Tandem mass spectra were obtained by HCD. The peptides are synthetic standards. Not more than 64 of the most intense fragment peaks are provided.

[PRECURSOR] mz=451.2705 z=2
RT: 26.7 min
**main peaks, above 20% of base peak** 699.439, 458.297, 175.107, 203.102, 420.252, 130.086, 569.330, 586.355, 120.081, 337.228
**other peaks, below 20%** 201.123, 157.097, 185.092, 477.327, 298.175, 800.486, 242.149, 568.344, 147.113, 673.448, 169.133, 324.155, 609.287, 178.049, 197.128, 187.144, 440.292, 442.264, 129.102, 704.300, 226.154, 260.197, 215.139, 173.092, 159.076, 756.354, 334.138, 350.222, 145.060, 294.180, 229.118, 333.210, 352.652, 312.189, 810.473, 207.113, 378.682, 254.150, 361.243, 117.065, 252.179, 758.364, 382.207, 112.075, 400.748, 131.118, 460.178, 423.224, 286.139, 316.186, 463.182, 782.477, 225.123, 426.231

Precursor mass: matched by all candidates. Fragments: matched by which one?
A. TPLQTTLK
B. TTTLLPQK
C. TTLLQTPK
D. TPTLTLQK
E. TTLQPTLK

Result: E, TTLQPTLK.

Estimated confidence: 99%
Annotated peaks: [(129.102, "y1-H2O"), (130.086, "y1-NH3"), (147.113, "y1"), (175.107, "a2"), (185.092, "b2-H2O"), (187.144, "int TL-CO"), (197.128, "int TL-H2O"), (203.102, "b2"), (215.139, "int TL"), (242.149, "int LQ"), (260.197, "y2"), (294.180, "int PTL-H2O"), (298.175, "b3-H2O"), (312.189, "int PTL"), (316.186, "b3"), (350.222, "y6++"), (361.243, "y3"), (400.748, "y7++"), (426.231, "b4-H2O"), (442.264, "precursor-H2O++"), (458.297, "y4"), (568.344, "y5-H2O"), (569.330, "y5-NH3"), (586.355, "y5"), (699.439, "y6"), (782.477, "y7-H2O"), (800.486, "y7")]